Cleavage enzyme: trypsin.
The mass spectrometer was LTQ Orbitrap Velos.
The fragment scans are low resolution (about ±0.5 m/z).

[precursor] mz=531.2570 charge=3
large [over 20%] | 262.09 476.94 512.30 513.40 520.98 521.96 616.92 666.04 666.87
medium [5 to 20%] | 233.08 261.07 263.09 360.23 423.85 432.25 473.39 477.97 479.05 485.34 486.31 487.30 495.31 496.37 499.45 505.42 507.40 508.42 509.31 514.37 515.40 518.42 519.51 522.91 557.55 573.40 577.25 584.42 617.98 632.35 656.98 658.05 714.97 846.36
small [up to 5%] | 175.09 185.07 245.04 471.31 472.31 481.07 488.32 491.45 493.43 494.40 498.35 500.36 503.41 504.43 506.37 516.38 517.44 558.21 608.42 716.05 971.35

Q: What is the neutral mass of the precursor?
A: (m/z − 1.00728) × 3 = 1590.749 Da.

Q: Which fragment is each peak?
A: 175.09 y1; 262.09 y2; 577.25 y5; 971.35 y9; 486.31 y9(2+); 573.40 y11(2+); 616.92 y12(2+); 714.97 y14(2+); 476.94 y14(3+); 261.07 b2; 360.23 b3; 508.42 b10(2+); 666.04 b13(2+); 499.45 b10-H2O(2+); 656.98 b13-H2O(2+); 233.08 a2

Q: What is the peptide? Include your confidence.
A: YPVSSSVASHVTDSR 99%

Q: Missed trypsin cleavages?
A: No.

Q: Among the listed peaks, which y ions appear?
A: y1, y2, y5, y9, y11, y12 and y14.